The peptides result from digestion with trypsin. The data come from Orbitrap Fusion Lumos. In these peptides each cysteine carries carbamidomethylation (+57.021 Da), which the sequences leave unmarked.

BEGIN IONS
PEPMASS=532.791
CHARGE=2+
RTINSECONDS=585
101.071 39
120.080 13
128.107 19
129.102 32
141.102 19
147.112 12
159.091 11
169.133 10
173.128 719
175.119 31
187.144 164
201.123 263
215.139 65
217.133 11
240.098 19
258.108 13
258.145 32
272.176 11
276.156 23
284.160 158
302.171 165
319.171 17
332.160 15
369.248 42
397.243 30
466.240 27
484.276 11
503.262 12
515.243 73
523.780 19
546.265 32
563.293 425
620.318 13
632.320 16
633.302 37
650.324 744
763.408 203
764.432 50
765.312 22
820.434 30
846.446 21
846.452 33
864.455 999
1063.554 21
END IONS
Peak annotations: 175.119: y1 +R | 319.171: y3 +SG | 466.240: y4 +F | 563.293: y5 +P | 650.324: y6 +S | 763.408: y7 +I | 864.455: y8 +T | 201.123: b2 +TV | 302.171: b3 +T | 546.265: y5-NH3 | 633.302: y6-NH3 | 846.446: y8-H2O | 284.160: b3-H2O | 397.243: b4-H2O | 484.276: b5-H2O | 173.128: a2 | 523.780: parent-H2O++ | 187.144: int TI-CO | 215.139: int TI | 332.160: int SPF | 120.080: imm. F
What it could be:
1. TVTISPFSGR, 0.99
Elemental formula: C47H77N13O15; Calculated monoisotopic mass: 1063.5662 Da; Bond coverage: 7 of 9; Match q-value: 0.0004